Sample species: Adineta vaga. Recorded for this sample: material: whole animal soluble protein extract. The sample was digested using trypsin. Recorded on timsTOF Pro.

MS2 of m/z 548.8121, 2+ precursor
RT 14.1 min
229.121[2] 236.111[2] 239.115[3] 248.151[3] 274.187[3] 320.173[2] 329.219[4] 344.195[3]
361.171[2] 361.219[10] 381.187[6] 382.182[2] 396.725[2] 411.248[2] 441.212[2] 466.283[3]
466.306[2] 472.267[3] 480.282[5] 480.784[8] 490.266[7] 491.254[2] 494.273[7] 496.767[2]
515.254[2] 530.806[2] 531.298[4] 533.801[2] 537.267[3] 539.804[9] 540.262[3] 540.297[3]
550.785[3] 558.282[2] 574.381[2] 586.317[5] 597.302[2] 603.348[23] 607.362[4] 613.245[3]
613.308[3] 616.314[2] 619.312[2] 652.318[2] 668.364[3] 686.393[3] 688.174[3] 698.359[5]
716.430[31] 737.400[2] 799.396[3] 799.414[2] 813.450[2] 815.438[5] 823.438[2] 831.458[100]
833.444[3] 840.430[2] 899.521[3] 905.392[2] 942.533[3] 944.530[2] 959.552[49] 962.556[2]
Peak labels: b2-H2O at 248.151; y2 at 274.187; y3-NH3 at 344.195; y3 at 361.219; b3 at 381.187; y8(2+) at 480.282; y4 at 490.266; b4 at 494.273; p-H2O(2+) at 539.804; p-NH3(2+) at 540.297; y5-NH3 at 586.317; y5 at 603.348; b5 at 607.362; y6 at 716.430; y7-H2O at 813.450; b7 at 823.438; y7 at 831.458; y8-NH3 at 942.533; y8 at 959.552
Top hit: HKDILESVR (very strong)
PTMs: none
Monoisotopic mass: 1095.6037 Da
Backbone bonds with an ion: 7 of 8
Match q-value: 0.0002
Precursor neutral mass: 1095.610 Da
Specificity: one end was not made by the enzyme
Order not fixed by the main ion series: V8-R9